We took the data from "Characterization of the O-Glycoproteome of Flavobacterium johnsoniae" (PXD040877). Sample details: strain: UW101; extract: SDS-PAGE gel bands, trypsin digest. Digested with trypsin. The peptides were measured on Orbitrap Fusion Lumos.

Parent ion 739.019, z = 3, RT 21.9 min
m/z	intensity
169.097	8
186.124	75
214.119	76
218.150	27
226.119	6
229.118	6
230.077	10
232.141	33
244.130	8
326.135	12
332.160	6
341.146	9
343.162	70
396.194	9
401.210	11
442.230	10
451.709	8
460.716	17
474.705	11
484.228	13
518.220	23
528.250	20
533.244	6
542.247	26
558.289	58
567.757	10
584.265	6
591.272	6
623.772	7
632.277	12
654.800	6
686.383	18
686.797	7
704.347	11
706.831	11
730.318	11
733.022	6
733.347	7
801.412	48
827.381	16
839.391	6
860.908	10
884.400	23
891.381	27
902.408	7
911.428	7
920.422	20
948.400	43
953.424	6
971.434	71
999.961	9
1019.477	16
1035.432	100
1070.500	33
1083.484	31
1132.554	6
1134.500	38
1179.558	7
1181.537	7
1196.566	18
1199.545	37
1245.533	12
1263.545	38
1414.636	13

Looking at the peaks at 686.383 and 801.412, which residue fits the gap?
Gap: 115.029 | Match: aspartate (D) | Residue mass: 115.027

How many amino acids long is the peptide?
Length: 19 residues.

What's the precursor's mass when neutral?
It is 2214.035 Da, since (m/z − 1.00728) × 3 gives that value.

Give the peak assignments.
218.150 y2; 558.289 y5; 686.383 y6; 801.412 y7; 401.210 y7++; 1019.477 y8; 1132.554 y9; 704.347 b7; 396.194 b8++; 920.422 b9; 460.716 b9++; 1083.484 b10; 542.247 b10++; 1196.566 b11; 1414.636 b12; 902.408 b9-H2O; 451.709 b9-H2O++; 533.244 b10-H2O++; 733.022 prec-H2O+++; 733.347 prec-NH3+++; 341.146 int(PQD)

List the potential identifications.
AVSHTHASEYLW(+31.99)DKPQDAK - 90%

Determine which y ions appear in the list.
y2, y5, y6, y7, y8 and y9.

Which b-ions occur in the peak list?
b7, b8, b9, b10, b11 and b12.

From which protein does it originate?
Peptidase family M4, thermolysin (Fjoh_0886, A5FLJ5), residues 140 to 158.